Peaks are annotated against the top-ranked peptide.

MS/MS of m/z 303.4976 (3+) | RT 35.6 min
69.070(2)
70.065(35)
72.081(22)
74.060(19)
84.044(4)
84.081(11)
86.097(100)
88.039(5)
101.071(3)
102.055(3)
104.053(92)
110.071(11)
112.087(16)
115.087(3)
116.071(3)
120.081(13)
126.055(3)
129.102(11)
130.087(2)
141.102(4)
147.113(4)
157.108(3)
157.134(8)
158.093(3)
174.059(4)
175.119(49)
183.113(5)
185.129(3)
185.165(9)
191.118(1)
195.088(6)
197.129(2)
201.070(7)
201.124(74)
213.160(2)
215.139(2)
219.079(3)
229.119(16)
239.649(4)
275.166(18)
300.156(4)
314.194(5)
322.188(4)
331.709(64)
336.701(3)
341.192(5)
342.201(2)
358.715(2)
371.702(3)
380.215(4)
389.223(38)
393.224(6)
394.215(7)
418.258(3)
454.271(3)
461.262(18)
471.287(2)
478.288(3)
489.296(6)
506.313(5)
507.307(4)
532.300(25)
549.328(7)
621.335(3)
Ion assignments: 175.119 y1 +R | 478.288 y3 +FR | 239.649 y3++ | 549.328 y4 +A | 275.166 y4++ | 331.709 y5++ +L | 389.223 y6++ +D | 157.108 y1-H2O | 158.093 y1-NH3 | 314.194 y2-NH3 | 461.262 y3-NH3 | 532.300 y4-NH3 | 380.215 y6-H2O++ | 219.079 a2 | 157.134 internal LA-CO | 185.129 internal LA | 201.124 internal DL-CO | 229.119 internal DL | 300.156 internal DLA | 86.097 L/I immonium | 88.039 D immonium | 104.053 M immonium | 112.087 R-NH3 immonium | 120.081 F immonium
Best match: MDLAFRR
Estimated probability: 0.99
Competing matches: none
Elemental formula: C39H65N13O10S; Theoretical neutral mass: 907.4698 Da; Mass error: +1.3 ppm; Cleavages seen: 5 of 6; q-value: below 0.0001; Residues the ladder does not order: F5-R6

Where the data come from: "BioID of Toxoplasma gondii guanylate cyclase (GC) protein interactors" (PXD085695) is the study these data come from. Biological source: Toxoplasma gondii RH. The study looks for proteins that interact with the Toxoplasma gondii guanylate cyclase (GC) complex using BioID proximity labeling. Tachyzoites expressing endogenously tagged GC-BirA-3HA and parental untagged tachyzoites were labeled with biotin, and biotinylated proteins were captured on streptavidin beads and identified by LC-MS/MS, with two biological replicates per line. The digest was prepared with trypsin. The mass spectrometer was Q Exactive.